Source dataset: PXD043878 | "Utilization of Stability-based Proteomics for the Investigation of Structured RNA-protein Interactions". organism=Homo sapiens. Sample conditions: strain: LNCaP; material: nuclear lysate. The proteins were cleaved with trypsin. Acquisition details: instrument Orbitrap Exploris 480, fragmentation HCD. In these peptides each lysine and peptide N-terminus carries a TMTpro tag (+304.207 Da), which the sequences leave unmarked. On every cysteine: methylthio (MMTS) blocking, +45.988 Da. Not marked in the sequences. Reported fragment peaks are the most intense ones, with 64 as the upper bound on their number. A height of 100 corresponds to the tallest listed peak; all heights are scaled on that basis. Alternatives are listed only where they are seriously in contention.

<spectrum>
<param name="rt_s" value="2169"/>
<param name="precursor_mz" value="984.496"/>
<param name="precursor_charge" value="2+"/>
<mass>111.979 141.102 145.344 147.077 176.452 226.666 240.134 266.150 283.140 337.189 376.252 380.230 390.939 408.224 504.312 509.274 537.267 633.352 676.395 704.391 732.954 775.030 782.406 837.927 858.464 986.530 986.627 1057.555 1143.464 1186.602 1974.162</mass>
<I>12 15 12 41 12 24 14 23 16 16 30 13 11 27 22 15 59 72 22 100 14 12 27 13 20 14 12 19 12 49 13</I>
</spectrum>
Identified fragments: 147.077 (y1), 782.406 (y8), 376.252 (b1), 504.312 (b2), 633.352 (b3), 704.391 (b4), 858.464 (b6), 986.530 (b7), 1057.555 (b8), 1186.602 (b9), 676.395 (a4), 240.134 (internal PAA), 266.150 (internal PPA), 283.140 (internal PGQ), 337.189 (internal PPAA), 408.224 (internal PPAAA), 537.267 (internal PPAAAE)
Best candidate: AQEAPGQAEPPAAAEVQ
Confidence: very strong
PTMs: only the fixed ones | Monoisotopic mass: 1966.9921 Da | Matched intensity: 75% | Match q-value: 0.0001 | Measured neutral mass: 1966.977 Da | Termini: one end was not made by the enzyme | Residues whose order the peaks leave open: P5-G6, P10-V16